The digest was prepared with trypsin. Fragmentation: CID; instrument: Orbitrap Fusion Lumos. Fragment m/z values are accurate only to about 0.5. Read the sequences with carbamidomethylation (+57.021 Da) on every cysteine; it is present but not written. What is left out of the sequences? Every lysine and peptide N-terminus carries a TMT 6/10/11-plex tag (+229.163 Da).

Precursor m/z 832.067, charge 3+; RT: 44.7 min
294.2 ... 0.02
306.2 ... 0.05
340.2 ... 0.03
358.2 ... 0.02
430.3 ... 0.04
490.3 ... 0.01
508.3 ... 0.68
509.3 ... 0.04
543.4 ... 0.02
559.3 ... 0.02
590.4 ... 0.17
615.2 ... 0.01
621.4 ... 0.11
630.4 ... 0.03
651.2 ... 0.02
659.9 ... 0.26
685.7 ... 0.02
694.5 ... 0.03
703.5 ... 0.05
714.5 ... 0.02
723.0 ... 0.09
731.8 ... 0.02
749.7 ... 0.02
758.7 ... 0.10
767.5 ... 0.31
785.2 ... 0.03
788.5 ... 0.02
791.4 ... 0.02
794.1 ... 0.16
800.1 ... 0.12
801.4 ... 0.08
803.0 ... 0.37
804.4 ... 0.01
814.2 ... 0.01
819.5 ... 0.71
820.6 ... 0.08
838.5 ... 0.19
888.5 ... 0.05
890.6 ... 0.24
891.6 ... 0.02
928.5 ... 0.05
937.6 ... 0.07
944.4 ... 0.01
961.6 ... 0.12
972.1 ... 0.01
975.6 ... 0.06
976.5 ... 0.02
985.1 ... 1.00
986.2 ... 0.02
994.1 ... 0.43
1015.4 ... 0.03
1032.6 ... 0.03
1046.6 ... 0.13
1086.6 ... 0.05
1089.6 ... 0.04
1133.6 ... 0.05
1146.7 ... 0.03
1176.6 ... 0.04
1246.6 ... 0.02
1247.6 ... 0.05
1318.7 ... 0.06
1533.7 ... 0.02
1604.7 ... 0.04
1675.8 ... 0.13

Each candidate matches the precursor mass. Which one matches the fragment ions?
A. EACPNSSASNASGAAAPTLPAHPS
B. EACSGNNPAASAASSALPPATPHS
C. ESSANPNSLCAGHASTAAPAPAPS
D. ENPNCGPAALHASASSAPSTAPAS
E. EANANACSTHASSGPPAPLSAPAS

A, sequence EACPNSSASNASGAAAPTLPAHPS. Matched b and y ions per candidate: 23 for A, 8 for B, 2 for C, 4 for D and 8 for E.

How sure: secure, 99%
Explained peaks:
m/z 340.2: y(3)
m/z 508.3: y(5)
m/z 621.4: y(6)
m/z 819.5: y(8)
m/z 890.6: y(9)
m/z 961.6: y(10)
m/z 1032.6: y(11)
m/z 1089.6: y(12)
m/z 1176.6: y(13)
m/z 430.3: b(2)
m/z 590.4: b(3)
m/z 801.4: b(5)
m/z 888.5: b(6)
m/z 975.6: b(7)
m/z 1046.6: b(8)
m/z 1133.6: b(9)
m/z 1247.6: b(10)
m/z 1318.7: b(11)
m/z 659.9: b(11)²⁺
m/z 703.5: b(12)²⁺
m/z 731.8: b(13)²⁺
m/z 1533.7: b(14)
m/z 767.5: b(14)²⁺
m/z 1604.7: b(15)
m/z 803.0: b(15)²⁺
m/z 1675.8: b(16)
m/z 937.6: b(18)²⁺
m/z 994.1: b(19)²⁺
m/z 1146.7: b(22)²⁺
m/z 694.5: b(12)-H2O²⁺
m/z 723.0: b(13)-H2O²⁺
m/z 758.7: b(14)-H2O²⁺
m/z 794.1: b(15)-H2O²⁺
m/z 928.5: b(18)-H2O²⁺
m/z 985.1: b(19)-H2O²⁺
m/z 838.5: b(16)²⁺ or y(19)-H2O²⁺
m/z 509.3: y(5) isotope
m/z 820.6: y(8) isotope
m/z 891.6: y(9) isotope
m/z 976.5: b(7) isotope